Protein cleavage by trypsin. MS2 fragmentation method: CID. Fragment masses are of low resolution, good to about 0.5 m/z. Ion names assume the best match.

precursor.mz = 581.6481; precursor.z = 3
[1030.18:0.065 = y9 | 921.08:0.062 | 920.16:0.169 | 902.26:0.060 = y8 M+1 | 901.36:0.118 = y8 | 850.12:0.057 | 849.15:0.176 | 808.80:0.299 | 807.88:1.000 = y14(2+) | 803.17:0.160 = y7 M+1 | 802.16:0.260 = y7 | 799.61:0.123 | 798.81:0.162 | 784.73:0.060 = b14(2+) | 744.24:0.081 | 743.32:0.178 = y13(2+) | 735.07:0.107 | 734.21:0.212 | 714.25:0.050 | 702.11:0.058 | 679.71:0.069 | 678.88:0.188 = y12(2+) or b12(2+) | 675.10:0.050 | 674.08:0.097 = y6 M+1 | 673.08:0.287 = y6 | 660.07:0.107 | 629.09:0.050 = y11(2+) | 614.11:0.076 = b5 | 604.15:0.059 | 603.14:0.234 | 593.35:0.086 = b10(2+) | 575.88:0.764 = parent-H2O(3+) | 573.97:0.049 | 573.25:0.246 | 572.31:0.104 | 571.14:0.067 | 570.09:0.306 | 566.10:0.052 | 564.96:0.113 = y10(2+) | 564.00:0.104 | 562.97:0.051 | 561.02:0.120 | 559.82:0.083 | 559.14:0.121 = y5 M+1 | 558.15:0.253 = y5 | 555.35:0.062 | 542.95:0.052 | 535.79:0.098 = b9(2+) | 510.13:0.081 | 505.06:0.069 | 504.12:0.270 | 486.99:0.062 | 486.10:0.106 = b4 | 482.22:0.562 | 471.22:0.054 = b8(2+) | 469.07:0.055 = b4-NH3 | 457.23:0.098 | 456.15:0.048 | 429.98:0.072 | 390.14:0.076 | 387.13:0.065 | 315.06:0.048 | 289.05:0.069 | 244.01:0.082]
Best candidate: KEEVKVEVEDGNVLR (prob. 99%)
Mods: none; Chemical formula: C74H127N21O27; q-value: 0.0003; Observed mass: 1741.922 Da